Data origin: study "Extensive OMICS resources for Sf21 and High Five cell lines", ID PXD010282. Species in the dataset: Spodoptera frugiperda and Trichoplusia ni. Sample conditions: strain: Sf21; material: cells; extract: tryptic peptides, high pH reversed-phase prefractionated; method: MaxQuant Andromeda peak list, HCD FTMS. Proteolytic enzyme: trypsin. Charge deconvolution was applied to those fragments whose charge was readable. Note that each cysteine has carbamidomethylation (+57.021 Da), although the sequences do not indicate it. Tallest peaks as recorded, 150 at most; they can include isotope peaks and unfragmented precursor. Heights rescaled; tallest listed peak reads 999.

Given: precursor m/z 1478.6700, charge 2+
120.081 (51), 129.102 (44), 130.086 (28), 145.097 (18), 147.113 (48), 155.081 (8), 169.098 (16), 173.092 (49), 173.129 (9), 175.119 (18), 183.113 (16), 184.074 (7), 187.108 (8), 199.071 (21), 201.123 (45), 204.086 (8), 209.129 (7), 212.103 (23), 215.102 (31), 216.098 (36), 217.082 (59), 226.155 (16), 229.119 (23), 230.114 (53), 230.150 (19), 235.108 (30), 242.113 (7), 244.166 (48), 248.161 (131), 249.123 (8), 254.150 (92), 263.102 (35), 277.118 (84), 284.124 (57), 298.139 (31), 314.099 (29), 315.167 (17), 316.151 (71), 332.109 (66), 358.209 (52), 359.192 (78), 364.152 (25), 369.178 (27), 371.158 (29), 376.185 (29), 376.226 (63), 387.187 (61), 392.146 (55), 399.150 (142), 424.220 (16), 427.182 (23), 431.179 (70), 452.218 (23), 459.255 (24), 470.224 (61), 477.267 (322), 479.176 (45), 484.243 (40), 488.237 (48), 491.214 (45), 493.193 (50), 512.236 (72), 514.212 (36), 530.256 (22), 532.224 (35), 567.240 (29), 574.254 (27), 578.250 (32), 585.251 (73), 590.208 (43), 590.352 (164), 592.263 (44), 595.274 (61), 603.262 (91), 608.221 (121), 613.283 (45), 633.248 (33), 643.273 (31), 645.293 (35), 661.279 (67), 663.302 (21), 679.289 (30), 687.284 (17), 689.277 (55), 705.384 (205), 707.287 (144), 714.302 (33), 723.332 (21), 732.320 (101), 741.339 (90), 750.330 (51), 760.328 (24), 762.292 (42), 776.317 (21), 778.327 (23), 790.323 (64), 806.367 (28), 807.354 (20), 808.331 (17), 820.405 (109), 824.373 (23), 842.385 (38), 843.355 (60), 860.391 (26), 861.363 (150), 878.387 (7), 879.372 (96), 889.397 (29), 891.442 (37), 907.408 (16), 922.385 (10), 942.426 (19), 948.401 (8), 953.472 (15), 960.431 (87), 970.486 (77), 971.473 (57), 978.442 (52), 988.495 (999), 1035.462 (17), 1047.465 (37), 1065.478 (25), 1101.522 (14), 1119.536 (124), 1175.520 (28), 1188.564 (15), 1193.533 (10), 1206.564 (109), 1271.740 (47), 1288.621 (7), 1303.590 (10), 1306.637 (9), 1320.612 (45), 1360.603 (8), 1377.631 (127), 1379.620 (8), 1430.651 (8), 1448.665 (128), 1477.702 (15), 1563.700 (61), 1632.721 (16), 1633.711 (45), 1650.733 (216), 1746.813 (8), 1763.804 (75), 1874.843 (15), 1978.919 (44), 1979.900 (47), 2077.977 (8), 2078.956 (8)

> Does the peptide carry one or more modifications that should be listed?
Nope.

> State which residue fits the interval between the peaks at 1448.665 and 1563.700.
gap=115.035; residue=aspartate (D); residue mass=115.027

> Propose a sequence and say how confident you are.
* ATVDTDFEVSQISDAGNSMPADDITQTK (99%)

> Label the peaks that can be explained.
imm(F) 120.081
y1-H2O 129.102
y1-NH3 130.086
a2 145.097
y1 147.113
b2-H2O 155.081
PA internal 169.098
b2 173.092
TV-CO internal 173.129
TV-H2O internal 183.113
VS internal 187.108
DT-H2O internal 199.071
TV internal 201.123
TQ-H2O internal 212.103
VD internal 215.102
SQ internal 216.098
DT internal 217.082
EV internal 229.119
TQ internal 230.114
y2-H2O 230.150
DF-CO internal 235.108
a3 244.166
y2 248.161
FE-CO internal 249.123
b3-H2O 254.150
DF internal 263.102
FE internal 277.118
PAD internal 284.124
TVD-H2O internal 298.139
DTD-H2O internal 314.099
VSQ internal 315.167
TVD internal 316.151
DTD internal 332.109
y3-H2O 358.209
y3-NH3 359.192
TDF internal 364.152
b4-H2O 369.178
FEV internal 376.185
b4 387.187
DFE internal 392.146
PADD internal 399.150
VDTD internal 431.179
y4-H2O 459.255
b5-H2O 470.224
y4 477.267
DTDF internal 479.176
b5 488.237
DFEV internal 491.214
TDFE internal 493.193
PADDI internal 512.236
b6-H2O 585.251
y5 590.352
b6 603.262
PADDIT internal 613.283
y6 705.384
b7-H2O 732.320
b7 750.330
y7 820.405
b8-H2O 861.363
b8 879.372
y8 891.442
b9-H2O 960.431
y9-H2O 970.486
y9-NH3 971.473
b9 978.442
y9 988.495
b10-H2O 1047.465
b10 1065.478
y10-H2O 1101.522
y10 1119.536
b11-H2O 1175.520
y11-H2O 1188.564
b11 1193.533
y11 1206.564
y12-NH3 1303.590
y12 1320.612
y13-NH3 1360.603
y13 1377.631
y14-H2O 1430.651
y14 1448.665
y15 1563.700
y16-H2O 1632.721
y16-NH3 1633.711
y16 1650.733
y17 1763.804
y18-NH3 1874.843
y19 1978.919
y20 2077.977

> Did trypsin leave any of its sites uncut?
No.